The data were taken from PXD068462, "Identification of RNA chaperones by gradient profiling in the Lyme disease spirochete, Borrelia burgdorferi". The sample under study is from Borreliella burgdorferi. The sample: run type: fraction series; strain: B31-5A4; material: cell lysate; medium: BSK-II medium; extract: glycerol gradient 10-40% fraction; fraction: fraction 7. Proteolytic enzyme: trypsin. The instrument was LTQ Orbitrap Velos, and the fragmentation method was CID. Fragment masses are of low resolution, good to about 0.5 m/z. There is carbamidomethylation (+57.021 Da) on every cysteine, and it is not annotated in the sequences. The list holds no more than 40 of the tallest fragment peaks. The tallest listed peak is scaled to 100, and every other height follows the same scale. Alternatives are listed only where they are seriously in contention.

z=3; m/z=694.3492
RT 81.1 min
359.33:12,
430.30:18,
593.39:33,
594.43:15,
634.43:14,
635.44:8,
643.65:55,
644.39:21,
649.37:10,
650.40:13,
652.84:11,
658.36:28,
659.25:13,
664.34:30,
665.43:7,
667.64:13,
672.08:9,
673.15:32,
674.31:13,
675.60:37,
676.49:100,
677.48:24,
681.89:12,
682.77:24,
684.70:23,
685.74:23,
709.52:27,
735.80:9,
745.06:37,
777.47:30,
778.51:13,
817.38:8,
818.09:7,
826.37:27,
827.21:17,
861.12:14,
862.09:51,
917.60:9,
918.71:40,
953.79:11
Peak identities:
359.33: y3 +IAR
430.30: y4 +A
593.39: y5 +Y
664.34: y6 +A
777.47: y7 +L
676.49: y13^2
673.15: b7
652.84: b14^2
709.52: b15^2 +L
745.06: b16^2 +A
862.09: b18^2 +YA
918.71: b19^2 +I
826.37: b17^2 or y17^2
594.43: y5 isotope
665.43: y6 isotope
674.31: b7 isotope
778.51: y7 isotope
Peptide: TNDVAGDGTTTATVLAYAIAR
Chance of being right: 90%
PTMs: none | Molecular formula: C88H145N25O33 | Monoisotopic mass: 2080.0437 Da | Bonds covered: 8 of 20 | Protein match: Chaperonin GroEL (groEL, P0C923) | Observed mass: 2080.026 Da | Residues the ladder does not order: T1-D7, T9-V14, A20-R21